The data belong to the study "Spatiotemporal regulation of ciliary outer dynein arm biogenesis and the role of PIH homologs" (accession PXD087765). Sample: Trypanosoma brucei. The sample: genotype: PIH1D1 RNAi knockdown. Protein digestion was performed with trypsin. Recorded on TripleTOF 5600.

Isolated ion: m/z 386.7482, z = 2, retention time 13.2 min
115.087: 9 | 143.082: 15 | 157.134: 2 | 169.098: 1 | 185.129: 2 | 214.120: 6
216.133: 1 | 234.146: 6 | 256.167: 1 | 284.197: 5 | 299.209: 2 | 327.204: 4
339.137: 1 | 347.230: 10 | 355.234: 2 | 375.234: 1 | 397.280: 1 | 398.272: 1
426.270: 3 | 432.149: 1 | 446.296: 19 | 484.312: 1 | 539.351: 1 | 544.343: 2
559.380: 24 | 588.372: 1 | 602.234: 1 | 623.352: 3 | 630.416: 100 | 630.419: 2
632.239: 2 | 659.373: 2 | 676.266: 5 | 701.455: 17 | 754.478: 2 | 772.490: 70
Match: AAALVISK [99%]
PTMs: none
Precursor error: -4.6 ppm
Share of listed intensity explained: 61%
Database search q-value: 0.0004
Neutral mass: 771.482 Da
Order not fixed by the main ion series: S7-K8
Peak assignments: 234.146 is y(2)+, 347.230 is y(3)+, 446.296 is y(4)+, 559.380 is y(5)+, 630.419 is y(6)+, 701.455 is y(7)+, 143.082 is b(2)+, 214.120 is b(3)+, 327.204 is b(4)+, 426.270 is b(5)+, 539.351 is b(6)+, 216.133 is y(2)-H2O+, 115.087 is a(2)+, 299.209 is a(4)+, 398.272 is a(5)+, 772.490 is p+, 256.167 is int AAL, 284.197 is int ALV, 355.234 is int AALV, 397.280 is int ALVI